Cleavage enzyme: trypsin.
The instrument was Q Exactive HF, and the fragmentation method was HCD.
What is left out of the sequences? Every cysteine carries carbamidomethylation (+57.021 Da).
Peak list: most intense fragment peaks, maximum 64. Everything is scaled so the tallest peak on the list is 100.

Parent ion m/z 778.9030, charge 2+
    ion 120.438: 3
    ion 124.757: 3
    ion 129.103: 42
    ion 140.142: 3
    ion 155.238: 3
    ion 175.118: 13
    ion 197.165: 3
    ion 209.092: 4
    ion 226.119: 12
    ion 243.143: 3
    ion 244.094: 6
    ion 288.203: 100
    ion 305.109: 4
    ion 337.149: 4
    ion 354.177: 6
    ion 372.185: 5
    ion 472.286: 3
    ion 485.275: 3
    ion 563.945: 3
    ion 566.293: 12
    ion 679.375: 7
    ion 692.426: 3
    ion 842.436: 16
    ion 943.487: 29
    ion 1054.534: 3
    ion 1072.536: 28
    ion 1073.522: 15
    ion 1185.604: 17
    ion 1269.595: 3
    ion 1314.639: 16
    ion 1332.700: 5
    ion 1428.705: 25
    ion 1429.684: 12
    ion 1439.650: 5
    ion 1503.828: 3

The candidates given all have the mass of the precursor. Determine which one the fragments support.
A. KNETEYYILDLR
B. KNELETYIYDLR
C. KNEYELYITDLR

KNELETYIYDLR, option B.

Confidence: 99%
Peak annotations: 175.118 is y1; 226.119 is b2-NH3; 243.143 is b2; 288.203 is y2; 354.177 is b3-H2O; 372.185 is b3; 485.275 is b4; 566.293 is y4; 679.375 is y5; 842.436 is y6; 943.487 is y7; 1054.534 is y8-H2O; 1072.536 is y8; 1185.604 is y9; 1269.595 is b10; 1314.639 is y10; 1428.705 is y11